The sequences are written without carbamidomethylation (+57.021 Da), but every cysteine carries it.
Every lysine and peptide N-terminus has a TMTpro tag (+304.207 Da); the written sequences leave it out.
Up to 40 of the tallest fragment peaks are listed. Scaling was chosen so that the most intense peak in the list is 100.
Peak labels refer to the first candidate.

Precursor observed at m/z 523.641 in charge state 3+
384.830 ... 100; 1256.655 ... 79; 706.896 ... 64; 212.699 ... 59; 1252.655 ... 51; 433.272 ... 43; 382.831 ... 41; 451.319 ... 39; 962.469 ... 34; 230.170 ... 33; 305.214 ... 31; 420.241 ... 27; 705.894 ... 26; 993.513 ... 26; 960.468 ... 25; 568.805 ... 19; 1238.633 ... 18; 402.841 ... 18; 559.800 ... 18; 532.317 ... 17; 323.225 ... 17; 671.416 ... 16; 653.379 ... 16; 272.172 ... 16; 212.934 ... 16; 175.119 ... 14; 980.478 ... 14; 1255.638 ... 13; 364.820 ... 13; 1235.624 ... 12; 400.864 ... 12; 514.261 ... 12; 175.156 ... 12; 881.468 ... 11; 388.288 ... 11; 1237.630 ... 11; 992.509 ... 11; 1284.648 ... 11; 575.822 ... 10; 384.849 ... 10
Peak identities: 305.214: intact tag, 433.272: b1, 451.319: y1, 559.800: b7++, 653.379: y3, 671.416: b3-NH3, 881.468: y5
Proposed peptides:
#1 QVRPMSDK: high
Modifications: only the fixed ones; Molecular formula: C55[13C]14H119N15[15N]4O19S; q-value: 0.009; Observed mass: 1567.901 Da

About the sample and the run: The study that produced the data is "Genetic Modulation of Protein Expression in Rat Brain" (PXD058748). Taxonomy: Rattus norvegicus. Sample conditions: material: whole brain. Cleaved with trypsin. Fragmentation by HCD; spectra measured on Orbitrap Fusion.